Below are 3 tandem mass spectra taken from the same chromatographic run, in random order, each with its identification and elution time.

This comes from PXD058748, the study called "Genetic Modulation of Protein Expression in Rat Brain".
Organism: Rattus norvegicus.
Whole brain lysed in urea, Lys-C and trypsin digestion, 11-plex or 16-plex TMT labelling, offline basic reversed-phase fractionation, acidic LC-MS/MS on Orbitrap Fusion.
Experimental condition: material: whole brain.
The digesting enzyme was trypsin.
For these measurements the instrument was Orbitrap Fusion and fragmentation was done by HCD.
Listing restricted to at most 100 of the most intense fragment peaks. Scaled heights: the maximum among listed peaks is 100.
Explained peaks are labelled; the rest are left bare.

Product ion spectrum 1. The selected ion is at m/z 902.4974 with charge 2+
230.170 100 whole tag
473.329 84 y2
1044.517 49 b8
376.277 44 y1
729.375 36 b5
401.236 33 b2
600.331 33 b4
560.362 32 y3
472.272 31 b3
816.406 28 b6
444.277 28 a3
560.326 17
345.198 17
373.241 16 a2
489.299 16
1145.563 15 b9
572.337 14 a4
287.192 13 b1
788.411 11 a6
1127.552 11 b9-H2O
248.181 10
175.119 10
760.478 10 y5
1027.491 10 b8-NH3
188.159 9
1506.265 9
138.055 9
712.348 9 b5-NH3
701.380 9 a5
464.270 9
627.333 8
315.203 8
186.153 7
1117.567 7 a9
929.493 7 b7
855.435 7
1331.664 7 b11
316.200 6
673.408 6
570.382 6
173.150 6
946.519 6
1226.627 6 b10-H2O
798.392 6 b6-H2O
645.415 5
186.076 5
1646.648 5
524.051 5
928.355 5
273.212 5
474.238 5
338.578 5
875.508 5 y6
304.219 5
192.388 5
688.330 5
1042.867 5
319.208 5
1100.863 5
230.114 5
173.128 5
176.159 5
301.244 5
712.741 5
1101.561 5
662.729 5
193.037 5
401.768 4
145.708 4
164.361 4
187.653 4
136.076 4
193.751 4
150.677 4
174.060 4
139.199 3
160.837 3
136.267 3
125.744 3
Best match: [+229.1629]-GNAQESLDTVSPK[+229.1629] - 0.99
Eluted at 25.8 min

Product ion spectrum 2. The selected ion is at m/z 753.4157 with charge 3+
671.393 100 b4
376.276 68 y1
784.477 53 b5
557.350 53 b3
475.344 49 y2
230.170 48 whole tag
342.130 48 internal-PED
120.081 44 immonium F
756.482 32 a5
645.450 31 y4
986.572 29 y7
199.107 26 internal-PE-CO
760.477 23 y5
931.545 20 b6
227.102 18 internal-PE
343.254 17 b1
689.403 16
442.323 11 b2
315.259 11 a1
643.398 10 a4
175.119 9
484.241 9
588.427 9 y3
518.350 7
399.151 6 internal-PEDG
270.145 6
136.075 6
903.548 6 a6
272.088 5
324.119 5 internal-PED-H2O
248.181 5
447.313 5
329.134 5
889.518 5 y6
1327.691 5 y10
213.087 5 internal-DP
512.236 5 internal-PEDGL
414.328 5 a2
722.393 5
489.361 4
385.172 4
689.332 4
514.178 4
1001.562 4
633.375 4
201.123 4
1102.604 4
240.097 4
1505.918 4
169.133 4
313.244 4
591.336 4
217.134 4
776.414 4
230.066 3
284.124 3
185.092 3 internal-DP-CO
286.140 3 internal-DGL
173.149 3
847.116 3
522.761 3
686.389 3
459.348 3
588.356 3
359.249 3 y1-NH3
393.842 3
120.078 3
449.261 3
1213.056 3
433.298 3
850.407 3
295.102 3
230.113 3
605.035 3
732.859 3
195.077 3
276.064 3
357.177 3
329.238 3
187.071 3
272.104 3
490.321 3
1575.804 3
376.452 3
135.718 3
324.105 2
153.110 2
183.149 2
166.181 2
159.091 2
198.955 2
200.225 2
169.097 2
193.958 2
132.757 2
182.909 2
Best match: [+229.1629]-LVDNIFPEDPEDGLVK[+229.1629] - 0.99
Eluted at 55.9 min

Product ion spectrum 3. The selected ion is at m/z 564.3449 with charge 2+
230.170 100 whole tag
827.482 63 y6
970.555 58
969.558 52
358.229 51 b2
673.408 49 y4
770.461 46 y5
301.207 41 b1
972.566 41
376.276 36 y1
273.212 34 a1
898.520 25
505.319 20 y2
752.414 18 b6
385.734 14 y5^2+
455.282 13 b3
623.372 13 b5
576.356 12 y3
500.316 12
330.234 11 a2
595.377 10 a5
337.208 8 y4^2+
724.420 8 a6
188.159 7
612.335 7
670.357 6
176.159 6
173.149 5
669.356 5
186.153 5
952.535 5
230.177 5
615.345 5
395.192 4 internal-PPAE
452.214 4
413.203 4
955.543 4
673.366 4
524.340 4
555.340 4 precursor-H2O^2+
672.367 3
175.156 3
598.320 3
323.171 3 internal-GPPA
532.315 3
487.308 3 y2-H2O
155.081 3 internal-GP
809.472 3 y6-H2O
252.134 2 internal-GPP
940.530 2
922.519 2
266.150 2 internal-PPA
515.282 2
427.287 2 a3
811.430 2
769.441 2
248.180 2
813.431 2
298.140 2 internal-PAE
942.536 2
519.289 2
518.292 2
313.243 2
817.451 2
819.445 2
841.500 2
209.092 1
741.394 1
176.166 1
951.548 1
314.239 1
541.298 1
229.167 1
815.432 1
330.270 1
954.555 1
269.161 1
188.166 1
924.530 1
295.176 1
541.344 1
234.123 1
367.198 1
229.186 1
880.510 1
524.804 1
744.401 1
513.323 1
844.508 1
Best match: [+229.1629]-AGPPAEK[+229.1629] - 0.99
Eluted at 13.8 min